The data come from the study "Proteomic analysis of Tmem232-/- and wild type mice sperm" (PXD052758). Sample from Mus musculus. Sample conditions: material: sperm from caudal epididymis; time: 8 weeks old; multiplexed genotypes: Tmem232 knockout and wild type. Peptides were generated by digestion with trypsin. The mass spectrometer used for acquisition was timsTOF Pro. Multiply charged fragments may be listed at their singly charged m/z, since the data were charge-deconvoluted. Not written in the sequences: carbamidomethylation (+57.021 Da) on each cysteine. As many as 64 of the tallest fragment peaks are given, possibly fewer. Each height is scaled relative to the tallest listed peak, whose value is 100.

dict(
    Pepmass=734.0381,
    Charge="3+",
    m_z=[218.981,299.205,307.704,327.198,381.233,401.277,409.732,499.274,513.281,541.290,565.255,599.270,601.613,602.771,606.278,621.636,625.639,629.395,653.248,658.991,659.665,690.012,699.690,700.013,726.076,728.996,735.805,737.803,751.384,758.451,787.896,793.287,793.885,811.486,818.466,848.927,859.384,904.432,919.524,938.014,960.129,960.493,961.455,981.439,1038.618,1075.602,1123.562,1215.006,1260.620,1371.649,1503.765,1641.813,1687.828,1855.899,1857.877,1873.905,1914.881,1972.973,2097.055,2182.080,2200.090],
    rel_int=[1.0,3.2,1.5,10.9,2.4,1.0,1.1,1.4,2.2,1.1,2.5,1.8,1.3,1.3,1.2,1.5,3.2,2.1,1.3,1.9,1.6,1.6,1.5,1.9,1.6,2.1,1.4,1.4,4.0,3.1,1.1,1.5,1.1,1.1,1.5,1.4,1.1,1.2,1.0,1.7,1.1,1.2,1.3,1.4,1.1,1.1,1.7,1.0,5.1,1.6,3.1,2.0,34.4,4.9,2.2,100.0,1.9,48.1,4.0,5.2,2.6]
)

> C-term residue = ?
The residue is arginine (R).

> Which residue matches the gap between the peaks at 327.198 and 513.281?
A gap of 186.083 fits tryptophan (W), residue mass 186.079.

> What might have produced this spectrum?
1) NLVWN[+0.9840]AGALHYSDEVEIIR (95%)

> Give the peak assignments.
629.395 (y5); 960.493 (y8); 1123.562 (y9); 1260.620 (y10); 751.384 (y13(2+)); 1687.828 (y15); 1873.905 (y16); 1972.973 (y17); 327.198 (b3); 513.281 (b4); 1855.899 (y16-H2O); 299.205 (a3); 2200.090 (prec)

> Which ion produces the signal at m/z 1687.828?
The annotation at m/z 1687.828 is y15, which stands for the last 15 residues (NAGALHYSDEVEIIR), charge 1+.